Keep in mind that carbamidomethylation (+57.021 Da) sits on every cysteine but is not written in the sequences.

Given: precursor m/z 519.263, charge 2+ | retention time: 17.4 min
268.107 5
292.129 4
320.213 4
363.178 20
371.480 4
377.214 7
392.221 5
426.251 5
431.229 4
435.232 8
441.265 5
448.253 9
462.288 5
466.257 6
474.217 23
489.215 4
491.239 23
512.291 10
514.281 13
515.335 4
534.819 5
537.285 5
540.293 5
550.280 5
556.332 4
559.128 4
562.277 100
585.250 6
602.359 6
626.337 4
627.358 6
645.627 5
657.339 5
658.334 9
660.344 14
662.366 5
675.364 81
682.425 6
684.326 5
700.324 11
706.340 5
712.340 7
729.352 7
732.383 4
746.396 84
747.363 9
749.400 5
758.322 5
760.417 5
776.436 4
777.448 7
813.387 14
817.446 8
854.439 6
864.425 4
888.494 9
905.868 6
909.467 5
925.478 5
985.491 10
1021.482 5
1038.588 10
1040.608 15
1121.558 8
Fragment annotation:
292.129	b3
363.178	y3
474.217	y4-NH3
491.239	y4
562.277	y5
657.339	b7-H2O
658.334	y6-NH3
675.364	y6
746.396	y7
909.467	y8
Possible peptides:
1. AGYALAQMGR (99%)
Modifications: none
Molecular formula: C44H72N14O13S
Intensity explained: 50%
Bond coverage: 6 of 9
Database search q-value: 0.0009
Protein match: Complement C3 (C3, P01024)
Protein positions: 1192-1201
Taxon: Homo sapiens
Observed mass: 1036.511 Da
Stretches of unproven order: A1-G2, M8-R10

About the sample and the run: The sample was prepared from Homo sapiens. Cleavage enzyme: trypsin. MS/MS acquired on maXis.